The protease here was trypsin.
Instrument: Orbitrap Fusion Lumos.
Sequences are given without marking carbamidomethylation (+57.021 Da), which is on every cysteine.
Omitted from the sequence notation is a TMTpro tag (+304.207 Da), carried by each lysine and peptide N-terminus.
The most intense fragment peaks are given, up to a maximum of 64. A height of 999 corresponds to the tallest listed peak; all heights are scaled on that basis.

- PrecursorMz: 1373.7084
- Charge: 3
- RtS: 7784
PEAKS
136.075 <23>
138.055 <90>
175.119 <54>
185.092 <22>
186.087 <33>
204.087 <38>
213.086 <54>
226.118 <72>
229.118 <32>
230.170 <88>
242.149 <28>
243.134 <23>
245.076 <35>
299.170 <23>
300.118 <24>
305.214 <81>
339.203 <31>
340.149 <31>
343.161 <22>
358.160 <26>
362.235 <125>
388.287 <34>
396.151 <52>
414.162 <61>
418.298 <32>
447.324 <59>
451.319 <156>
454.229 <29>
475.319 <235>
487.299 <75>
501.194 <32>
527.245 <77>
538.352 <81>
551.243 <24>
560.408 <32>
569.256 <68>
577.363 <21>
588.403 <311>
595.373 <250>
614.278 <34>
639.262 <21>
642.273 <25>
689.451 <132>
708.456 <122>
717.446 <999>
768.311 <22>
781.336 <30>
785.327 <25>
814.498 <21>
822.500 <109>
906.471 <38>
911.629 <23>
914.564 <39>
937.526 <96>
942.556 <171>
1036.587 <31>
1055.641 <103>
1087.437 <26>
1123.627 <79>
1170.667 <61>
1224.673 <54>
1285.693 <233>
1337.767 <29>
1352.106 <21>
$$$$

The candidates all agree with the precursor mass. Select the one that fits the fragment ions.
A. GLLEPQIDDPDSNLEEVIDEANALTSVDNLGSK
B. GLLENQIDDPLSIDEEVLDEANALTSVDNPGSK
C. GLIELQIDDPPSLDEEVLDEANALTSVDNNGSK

Choice A (GLLEPQIDDPDSNLEEVIDEANALTSVDNLGSK). Totals of matched b and y ions: 19 for A, 7 for B and 7 for C.

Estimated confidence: 99%
Peak labels:
451.32	y1
538.35	y2
595.37	y3
708.46	y4
822.50	y5
937.53	y6
1036.59	y7
1123.63	y8
1224.67	y9
1337.77	y10
362.24	b1
475.32	b2
588.40	b3
717.45	b4
814.50	b5
942.56	b6
1055.64	b7
1170.67	b8
1285.69	b9
577.36	y3-H2O
447.32	a2
560.41	a3
689.45	a4
914.56	a6
185.09	int DP-CO
186.09	int AN
213.09	int DP
226.12	int PQ
229.12	int ID
242.15	int QI
243.13	int LE
245.08	int DE
299.17	int NAL
300.12	int PDS
339.20	int PQI
340.15	int EEV-H2O
343.16	int DNL
358.16	int EEV
414.16	int PDSN
454.23	int PQID
527.25	int PDSNL
569.26	int PQIDD
305.21	intact tag